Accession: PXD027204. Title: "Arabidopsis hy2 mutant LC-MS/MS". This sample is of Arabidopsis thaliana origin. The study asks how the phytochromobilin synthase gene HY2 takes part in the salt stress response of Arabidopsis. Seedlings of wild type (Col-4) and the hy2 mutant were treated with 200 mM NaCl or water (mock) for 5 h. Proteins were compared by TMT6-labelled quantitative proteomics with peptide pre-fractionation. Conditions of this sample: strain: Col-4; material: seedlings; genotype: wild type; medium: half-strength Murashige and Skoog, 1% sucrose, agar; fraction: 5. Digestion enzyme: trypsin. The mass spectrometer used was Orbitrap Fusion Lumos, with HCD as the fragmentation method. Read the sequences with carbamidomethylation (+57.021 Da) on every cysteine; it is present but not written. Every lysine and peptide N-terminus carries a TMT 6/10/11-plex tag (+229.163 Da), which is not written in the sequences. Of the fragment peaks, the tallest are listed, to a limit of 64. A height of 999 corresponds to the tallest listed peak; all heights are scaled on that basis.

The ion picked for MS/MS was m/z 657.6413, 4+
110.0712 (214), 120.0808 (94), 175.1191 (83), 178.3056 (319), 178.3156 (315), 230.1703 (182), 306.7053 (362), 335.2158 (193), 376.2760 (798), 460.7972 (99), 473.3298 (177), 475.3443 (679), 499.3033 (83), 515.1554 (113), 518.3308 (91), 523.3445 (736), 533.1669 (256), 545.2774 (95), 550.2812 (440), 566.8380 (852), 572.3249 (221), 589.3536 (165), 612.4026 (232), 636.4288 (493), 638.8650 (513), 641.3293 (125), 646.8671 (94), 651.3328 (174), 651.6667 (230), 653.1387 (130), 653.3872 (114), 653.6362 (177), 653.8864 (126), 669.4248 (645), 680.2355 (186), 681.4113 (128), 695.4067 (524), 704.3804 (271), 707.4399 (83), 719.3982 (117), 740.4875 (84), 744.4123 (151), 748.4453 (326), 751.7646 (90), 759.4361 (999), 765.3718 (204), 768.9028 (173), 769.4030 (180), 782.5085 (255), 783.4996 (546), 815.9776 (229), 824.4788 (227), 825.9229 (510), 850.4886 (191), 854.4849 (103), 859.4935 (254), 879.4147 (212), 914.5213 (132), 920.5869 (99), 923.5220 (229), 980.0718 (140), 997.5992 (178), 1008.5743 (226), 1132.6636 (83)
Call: AGRPIPVPN(+0.98)SGIQISQLGHVK, very high, 98%
PTMs: deamidation on N9
Molecular formula: C112[13C]8H201N31[15N]2O32
Share of listed intensity explained: 56%
Measured neutral mass: 2626.536 Da
Assignments:
  110.0712 Imm-H
  230.1703 cleaved tag
  306.7053 y3^2
  335.2158 y4^2
  376.2760 y1
  460.7972 b7^2
  475.3443 y2
  499.3033 y7^2
  566.8380 b9^2
  612.4026 y3
  638.8650 b11^2
  653.1387 p-H2O^4
  653.3872 p-NH3^4
  653.6362 p-NH3^4+i
  653.8864 p-NH3^4+2i
  669.4248 y4
  695.4067 b12^2
  707.4399 b5-NH3
  748.4453 y12^2
  759.4361 b13^2
  782.5085 y5
  815.9776 b14^2
  850.4886 b15-H2O^2
  854.4849 y14^2
  859.4935 b15^2
  914.5213 b16-H2O^2
  920.5869 b7
  923.5220 b16^2
  980.0718 b17^2
  997.5992 y7
  1008.5743 b18^2
  1132.6636 b9